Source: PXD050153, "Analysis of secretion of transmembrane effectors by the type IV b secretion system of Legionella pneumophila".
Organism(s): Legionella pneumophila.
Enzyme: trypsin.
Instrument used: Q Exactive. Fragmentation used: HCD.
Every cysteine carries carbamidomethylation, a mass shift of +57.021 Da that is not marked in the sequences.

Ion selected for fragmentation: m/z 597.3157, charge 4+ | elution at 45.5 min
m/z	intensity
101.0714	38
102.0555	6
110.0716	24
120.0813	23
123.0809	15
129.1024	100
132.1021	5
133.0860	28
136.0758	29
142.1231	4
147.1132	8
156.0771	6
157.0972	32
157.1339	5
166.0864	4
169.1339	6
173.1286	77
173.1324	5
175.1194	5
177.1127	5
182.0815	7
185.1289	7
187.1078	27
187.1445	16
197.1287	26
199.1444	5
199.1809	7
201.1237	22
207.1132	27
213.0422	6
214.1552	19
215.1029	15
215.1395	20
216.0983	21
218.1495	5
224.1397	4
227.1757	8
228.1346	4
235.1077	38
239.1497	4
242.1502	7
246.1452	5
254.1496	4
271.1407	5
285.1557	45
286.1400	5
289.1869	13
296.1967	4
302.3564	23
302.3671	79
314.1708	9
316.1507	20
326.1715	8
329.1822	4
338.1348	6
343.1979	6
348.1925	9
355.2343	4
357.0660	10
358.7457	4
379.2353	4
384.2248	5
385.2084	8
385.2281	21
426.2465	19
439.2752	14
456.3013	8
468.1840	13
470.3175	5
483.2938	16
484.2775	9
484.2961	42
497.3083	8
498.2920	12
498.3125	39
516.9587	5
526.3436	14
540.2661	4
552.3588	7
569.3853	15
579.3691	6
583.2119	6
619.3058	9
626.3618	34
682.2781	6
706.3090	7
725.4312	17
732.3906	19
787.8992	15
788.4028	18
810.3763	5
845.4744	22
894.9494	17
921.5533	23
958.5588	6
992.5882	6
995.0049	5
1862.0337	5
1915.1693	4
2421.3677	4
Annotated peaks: 101.0714 -> Imm-Q; 110.0716 -> Imm-H; 129.1024 -> a2; 147.1132 -> y1; 157.0972 -> b2; 201.1237 -> y2-NH3; 218.1495 -> y2; 285.1557 -> b3; 286.1400 -> int. DVA; 289.1869 -> y3; 296.1967 -> int. PVV; 314.1708 -> int. VDV; 316.1507 -> int. TVD; 343.1979 -> int. QLT; 385.2084 -> int. VDVA; 426.2465 -> y4; 626.3618 -> y6; 725.4312 -> y7; 787.8992 -> y16 2+; 788.4028 -> y16 2+ isotope; 894.9494 -> y18 2+; 921.5533 -> y9; 992.5882 -> y10; 995.0049 -> y20 2+
Proposed sequence: GVQLTVDVADGSHDAPVVSIHAAK
Assignment confidence: 0.99
Other contenders: -
Calculated mass: 2385.2288 Da; Precursor mass error: +2.0 ppm; Matched intensity: 33%; Backbone bonds with an ion: 13 of 23; Neutral mass: 2385.234 Da; Stretches of unproven order: G1-V2, T5-V6, D7-V8, A9-D14, P16-V17, S19-I20